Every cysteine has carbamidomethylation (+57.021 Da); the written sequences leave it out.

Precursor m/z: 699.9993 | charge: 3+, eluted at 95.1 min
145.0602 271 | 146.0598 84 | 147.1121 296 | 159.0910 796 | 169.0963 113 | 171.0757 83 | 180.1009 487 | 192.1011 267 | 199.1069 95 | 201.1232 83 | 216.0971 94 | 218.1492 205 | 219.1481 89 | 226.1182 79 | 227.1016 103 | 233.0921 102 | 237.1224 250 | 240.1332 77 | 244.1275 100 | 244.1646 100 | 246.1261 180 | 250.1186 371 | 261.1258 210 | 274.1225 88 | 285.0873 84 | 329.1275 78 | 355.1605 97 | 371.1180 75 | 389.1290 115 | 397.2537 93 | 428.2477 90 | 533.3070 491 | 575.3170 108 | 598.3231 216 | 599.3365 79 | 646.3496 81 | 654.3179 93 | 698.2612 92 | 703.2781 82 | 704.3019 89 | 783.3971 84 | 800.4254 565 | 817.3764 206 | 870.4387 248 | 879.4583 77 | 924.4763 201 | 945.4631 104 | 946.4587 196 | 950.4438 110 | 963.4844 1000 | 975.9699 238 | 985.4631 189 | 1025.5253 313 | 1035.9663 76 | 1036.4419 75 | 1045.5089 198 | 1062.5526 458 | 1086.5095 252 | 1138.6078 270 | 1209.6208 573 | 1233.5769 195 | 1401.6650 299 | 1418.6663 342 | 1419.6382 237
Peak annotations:
- y1 +K, 147.11
- y3 +HI, 397.25
- y5 +SN, 598.32
- y7 +TT, 800.43
- y8 +Y, 963.48
- y9 +V, 1062.55
- y10 +F, 1209.62
- b2 +SG, 145.06
- b3 +A, 216.10
- b10, 1036.44
- y7-NH3, 783.40
- y8-NH3, 946.46
- internal-SGV-H2O, 226.12
- internal-SGV, 244.13
- internal-DESG, 389.13
- Imm-W, 159.09
Peptide call: SGAWDESGVFVYTTSNHIK (confidence 0.99)
Modified residues: none
Monoisotopic mass: 2096.9803 Da
Bonds covered: 9 of 18

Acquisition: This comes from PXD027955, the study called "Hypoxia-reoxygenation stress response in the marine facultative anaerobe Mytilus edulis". Sample from Mytilus edulis. Conditions of this sample: material: digestive gland mitochondria; extract: phosphoprotein enrichment; treatment: hypoxia-reoxygenation (10 min anoxia, 15 min reoxygenation). Protease used: trypsin. The instrument was Q Exactive.